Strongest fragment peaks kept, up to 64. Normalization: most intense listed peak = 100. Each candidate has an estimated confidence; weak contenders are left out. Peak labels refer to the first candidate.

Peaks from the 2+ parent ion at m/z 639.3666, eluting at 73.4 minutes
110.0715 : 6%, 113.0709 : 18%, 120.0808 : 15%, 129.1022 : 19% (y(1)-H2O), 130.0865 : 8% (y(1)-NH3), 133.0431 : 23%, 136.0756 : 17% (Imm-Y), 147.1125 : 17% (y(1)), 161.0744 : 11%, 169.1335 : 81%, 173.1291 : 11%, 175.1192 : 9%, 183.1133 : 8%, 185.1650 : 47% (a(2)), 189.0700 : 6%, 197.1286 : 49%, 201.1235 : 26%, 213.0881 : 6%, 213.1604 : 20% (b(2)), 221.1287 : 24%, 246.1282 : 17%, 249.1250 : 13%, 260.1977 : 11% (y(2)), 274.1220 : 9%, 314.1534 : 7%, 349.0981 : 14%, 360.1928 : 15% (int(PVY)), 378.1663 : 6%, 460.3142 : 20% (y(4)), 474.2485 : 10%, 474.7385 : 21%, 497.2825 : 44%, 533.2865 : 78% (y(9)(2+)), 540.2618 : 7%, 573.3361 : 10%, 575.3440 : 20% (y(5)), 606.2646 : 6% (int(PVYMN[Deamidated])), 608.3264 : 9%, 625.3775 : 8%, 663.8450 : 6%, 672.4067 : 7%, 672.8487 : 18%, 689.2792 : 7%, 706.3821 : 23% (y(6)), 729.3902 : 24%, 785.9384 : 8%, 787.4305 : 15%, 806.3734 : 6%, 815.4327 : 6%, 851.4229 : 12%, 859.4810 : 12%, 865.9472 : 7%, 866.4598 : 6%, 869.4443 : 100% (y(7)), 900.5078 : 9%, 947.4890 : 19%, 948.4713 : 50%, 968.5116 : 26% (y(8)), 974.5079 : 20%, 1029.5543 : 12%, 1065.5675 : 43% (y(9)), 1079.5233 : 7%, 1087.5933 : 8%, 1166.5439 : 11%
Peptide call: VLPVYMN[Deamidated]SLLK
Confidence in the match: high
PTMs: deamidation on N7
Error: +6.7 ppm
Intensity explained: 39%
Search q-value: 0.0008
Source protein: SEC24 homolog D, COPII coat complex component (Sec24d, Q6NXL1)
Protein positions: 841-851
Species: Mus musculus
Neutral mass: 1276.719 Da
Order not shown by the fragments: V1-L2, S8-L9

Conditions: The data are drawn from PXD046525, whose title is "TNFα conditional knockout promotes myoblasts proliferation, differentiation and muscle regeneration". The sample derives from Mus musculus. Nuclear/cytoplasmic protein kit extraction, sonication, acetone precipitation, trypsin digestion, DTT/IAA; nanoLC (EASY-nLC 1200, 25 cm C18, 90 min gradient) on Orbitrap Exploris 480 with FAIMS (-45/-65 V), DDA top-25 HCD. Sample conditions: material: primary myoblasts; genotype: floxed control (Tnf flox); time: 2 days differentiation; extract: nuclear protein fraction. The protein sample was treated with trypsin for digestion. Run on Orbitrap Exploris 480, fragmented with HCD.